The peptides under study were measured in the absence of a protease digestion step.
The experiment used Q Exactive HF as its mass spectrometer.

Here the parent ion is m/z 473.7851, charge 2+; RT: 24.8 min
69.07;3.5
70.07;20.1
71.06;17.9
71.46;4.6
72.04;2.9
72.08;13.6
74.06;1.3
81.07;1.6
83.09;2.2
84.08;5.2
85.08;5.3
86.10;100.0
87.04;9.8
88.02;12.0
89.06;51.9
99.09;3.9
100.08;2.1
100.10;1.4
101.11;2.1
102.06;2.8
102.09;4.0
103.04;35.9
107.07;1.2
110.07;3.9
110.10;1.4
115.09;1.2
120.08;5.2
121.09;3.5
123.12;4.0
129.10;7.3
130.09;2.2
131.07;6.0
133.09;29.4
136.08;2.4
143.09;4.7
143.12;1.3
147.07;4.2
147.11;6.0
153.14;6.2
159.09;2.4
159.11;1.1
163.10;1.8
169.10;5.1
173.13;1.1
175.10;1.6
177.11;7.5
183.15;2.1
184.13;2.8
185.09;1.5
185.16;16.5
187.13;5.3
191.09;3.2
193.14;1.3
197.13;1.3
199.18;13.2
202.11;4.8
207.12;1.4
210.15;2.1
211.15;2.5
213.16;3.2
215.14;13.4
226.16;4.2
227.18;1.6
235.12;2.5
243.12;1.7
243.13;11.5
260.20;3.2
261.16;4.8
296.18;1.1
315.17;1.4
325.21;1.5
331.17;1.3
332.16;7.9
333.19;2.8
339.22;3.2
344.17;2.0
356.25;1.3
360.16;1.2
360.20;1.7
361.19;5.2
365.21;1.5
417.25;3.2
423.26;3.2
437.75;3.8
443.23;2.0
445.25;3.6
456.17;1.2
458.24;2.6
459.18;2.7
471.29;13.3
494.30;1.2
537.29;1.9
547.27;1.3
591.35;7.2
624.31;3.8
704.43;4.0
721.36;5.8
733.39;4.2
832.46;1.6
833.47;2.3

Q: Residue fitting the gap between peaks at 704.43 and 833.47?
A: The gap is 129.04, which matches glutamate (E), residue mass 129.04.

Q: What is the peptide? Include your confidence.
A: IELPAYLK
Est. probability: 99%

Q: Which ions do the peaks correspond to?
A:
m/z 70.07: imm P
m/z 84.08: imm K-NH3
m/z 86.10: imm L/I
m/z 101.11: imm K
m/z 102.06: imm E
m/z 129.10: y1-H2O
m/z 130.09: y1-NH3
m/z 136.08: imm Y
m/z 147.11: y1
m/z 215.14: a2
m/z 243.13: b2
m/z 260.20: y2
m/z 296.18: y5^2
m/z 332.16: internal PAY
m/z 417.25: y7^2
m/z 423.26: y3
m/z 445.25: internal LPAY
m/z 494.30: y4
m/z 591.35: y5
m/z 704.43: y6
m/z 833.47: y7

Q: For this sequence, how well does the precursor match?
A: From the calculated m/z, 473.7840, an error of +2.2 ppm follows.